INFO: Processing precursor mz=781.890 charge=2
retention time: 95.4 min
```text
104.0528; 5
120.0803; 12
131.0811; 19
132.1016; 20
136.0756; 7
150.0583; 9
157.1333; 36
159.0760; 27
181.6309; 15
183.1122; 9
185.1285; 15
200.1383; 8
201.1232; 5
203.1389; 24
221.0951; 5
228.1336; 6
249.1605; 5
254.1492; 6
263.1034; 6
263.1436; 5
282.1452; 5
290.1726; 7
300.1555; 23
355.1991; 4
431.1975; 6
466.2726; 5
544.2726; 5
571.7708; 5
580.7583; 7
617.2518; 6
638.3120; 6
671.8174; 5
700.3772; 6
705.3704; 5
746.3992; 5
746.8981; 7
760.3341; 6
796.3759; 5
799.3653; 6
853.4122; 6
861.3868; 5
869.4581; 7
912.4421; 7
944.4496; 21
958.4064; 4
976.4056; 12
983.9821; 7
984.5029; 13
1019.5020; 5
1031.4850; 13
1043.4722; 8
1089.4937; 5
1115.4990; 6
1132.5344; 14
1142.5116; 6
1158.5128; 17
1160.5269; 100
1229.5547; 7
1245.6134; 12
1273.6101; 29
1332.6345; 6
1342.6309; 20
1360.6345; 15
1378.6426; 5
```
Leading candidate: ALDMIREDSELSAL (prob. 99%)
Modified residues: none | Share of listed intensity explained: 65% | Cleavages seen: 11 of 13 | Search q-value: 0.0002 | Precursor neutral mass: 1561.765 Da | Cleavage: one end was not made by the enzyme
Peak assignments:
immonium M	104.0528
internal-SA-CO	131.0811
y1	132.1016
a2	157.1333
internal-SA	159.0760
internal-LS-H2O	183.1122
b2	185.1285
internal-LS	201.1232
y2	203.1389
b3-H2O	282.1452
y3	290.1726
b3	300.1555
b4	431.1975
b5	544.2726
b10++	580.7583
b12-H2O++	671.8174
b6	700.3772
b8	944.4496
y9	1019.5020
b9	1031.4850
a10	1132.5344
b10-H2O	1142.5116
b10	1160.5269
y11-H2O	1245.6134
b11	1273.6101
b12-H2O	1342.6309
b12	1360.6345
y12	1378.6426

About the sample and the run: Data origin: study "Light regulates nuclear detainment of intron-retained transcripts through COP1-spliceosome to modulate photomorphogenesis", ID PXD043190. The sample was taken from Arabidopsis thaliana. The sample: genotype: DCS2 overexpression (YFP tag); treatment: immunoprecipitation bait DCS2 (YFP tag). The digesting enzyme was trypsin. The instrument in this experiment was Orbitrap Fusion; ions were fragmented by HCD.